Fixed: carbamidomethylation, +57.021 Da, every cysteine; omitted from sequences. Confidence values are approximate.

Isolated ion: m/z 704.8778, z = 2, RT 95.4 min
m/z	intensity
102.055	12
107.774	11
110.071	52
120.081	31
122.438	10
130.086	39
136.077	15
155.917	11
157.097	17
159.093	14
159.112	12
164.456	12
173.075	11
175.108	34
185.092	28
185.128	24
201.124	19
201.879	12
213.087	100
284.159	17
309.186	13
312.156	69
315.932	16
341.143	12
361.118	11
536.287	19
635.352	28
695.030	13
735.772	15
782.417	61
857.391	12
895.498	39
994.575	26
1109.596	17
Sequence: TTPDVIFVFGFR[Label:13C(6)15N(4)]
Certainty: almost certain
Mods: a heavy SILAC label on R12
Matched intensity: 45%
Cleavages seen: 7 of 11
Measured neutral mass: 1407.741 Da
Residues whose order the peaks leave open: T1-P3, F9-F11
Ions assigned:
  120.081 immonium F
  175.108 a2
  185.092 b2-H2O
  185.128 y1
  312.156 PDV internal
  536.287 y4
  635.352 y5
  782.417 y6
  895.498 y7
  994.575 y8
  1109.596 y9

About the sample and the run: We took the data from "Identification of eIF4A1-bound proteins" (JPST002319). The analysed material came from Homo sapiens. Sample conditions: strain: HEK293; material: cells; extract: streptavidin pulldown; silac mix: light naive cells vs heavy SBP-tagged eIF4A1-expressing cells. The proteins were cleaved with trypsin. MS/MS acquired on Q Exactive.